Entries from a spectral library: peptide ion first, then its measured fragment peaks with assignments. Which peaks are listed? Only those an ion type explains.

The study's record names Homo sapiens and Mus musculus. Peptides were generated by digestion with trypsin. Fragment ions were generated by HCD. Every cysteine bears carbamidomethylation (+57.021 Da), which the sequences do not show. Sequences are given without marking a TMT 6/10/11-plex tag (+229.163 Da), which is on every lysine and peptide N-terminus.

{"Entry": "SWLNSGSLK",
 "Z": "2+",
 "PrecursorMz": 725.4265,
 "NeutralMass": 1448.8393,
 "mass_to_charge": [159.091,230.170,289.207,317.202,376.276,475.289,489.362,503.282,576.389,616.370,633.412,716.923,720.455,730.414,817.441,834.489,947.573,961.484],
 "RelativeIntensity": [47,999,154,347,365,130,67,227,51,111,119,220,117,139,63,159,87,95],
 "assignment": ["imm(W)","whole tag","a1+","b1+","y1+","a2+","y2+","b2+","y3+","b3+","y4+","prec-NH3++","y5+","b4+","b5+","y6+","y7+","b7+"]}
Reliability: 99%

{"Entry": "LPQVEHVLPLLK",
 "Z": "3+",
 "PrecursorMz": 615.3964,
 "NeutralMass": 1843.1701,
 "mass_to_charge": [110.071,183.149,209.140,211.144,226.118,229.119,230.170,237.135,239.115,249.098,267.109,315.260,324.228,325.189,343.255,350.253,366.178,376.276,454.229,458.267,458.762,467.272,489.360,516.806,568.366,573.349,591.289,602.445,639.440,667.432,690.357,699.497,768.482,796.477,812.581,911.649,933.536,1032.602,1145.684],
 "RelativeIntensity": [285,114,25,103,17,16,189,24,15,18,41,47,18,18,176,52,24,458,16,33,20,999,196,227,145,50,18,99,35,158,15,812,44,603,227,45,58,25,15],
 "assignment": ["imm(H)","int. LP-CO","int. HV-CO","int. LP","int. PQ","int. VE","whole tag","int. HV","int. EH-CO","int. EH-H2O","int. EH","a1+","int. LPL","int. PQV","b1+","y4++","int. VEH","y1+","int. PQVE","b6-H2O++","b6-NH3++","b6++","y2+","b7++","b3+","b8++","int. PQVEH","y3+","a4+","b4+","int. PQVEHV","y4+","a5+","b5+","y5+","y6+","b6+","b7+","b8+"]}
Reliability: 99%

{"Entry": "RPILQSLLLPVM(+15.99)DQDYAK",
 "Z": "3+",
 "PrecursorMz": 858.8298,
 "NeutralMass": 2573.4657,
 "mass_to_charge": [136.076,169.133,197.128,230.170,244.092,344.164,376.276,386.271,391.129,419.280,447.314,453.788,459.191,462.796,510.331,519.338,575.880,579.386,610.377,624.329,632.421,656.326,656.830,692.466,709.493,725.402,835.455,836.439,853.462,907.560,924.582,968.491,1009.671,1037.667,1051.526,1115.524,1122.755,1133.715,1150.750,1235.840,1247.648,1263.832,1264.837,1311.648,1312.651],
 "RelativeIntensity": [46,293,200,628,39,142,738,104,50,94,514,82,88,391,152,999,988,44,603,70,332,49,59,40,40,340,42,141,252,70,145,239,131,252,268,57,262,148,326,434,384,315,355,104,105],
 "assignment": ["imm(Y)","int. PV-CO","int. PV","whole tag","int. DQ","int. PVM(+15.99)","y1+","b1+","int. M(+15.99)DQ","b5++","y2+","b6-H2O++","int. PVM(+15.99)D","b6++","b7-H2O++","b7++","b8++","b3-NH3+","y3+","y9-CH4SO++","b9++","y9++","y9++ iso1","b4-NH3+","b4+","y4+","y5-H2O+","y5-NH3+","y5+","b6-NH3+","b6+","y6+","a7+","b7+","y7-CH4SO+","y7+","a8+","b8-NH3+","b8+","a9+","y9-CH4SO+","b9+","b9+ iso1","y9+","y9+ iso1"]}
Reliability: 99%